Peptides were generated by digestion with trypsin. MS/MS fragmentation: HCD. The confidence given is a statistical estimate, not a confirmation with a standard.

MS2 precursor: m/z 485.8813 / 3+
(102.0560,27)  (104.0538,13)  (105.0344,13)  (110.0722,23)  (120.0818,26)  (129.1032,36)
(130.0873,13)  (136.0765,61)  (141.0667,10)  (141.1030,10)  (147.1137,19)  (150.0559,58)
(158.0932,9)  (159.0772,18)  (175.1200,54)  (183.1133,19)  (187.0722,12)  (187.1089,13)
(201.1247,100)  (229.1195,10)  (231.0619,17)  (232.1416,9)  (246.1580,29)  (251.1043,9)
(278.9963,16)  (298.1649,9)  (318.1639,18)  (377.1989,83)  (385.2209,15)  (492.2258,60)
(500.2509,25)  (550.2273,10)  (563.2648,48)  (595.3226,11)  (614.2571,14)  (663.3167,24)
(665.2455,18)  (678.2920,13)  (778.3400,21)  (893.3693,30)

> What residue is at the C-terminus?
Arginine [R].

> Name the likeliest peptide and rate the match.
1) DIRDYN(deam)DADMAR	firm, 99%

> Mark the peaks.
201.12: a2
377.20: y3
136.08: imm. Y
492.23: y4
175.12: y1
563.26: y5
893.37: b7
246.16: y2
500.25: b4
663.32: b5
778.34: b6
159.08: int. DA-CO
231.06: int. N(deam)D
385.22: b3
614.26: y10^2
678.29: y6
104.05: imm. M
187.07: int. DA
229.12: b2
550.23: int. RDYN(deam)
158.09: y1-NH3

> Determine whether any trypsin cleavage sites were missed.
1, namely after R3.

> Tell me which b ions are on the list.
b2, b3, b4, b5, b6 and b7.

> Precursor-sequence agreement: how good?
The deviation from the calculated m/z of 485.8771 is +8.6 ppm.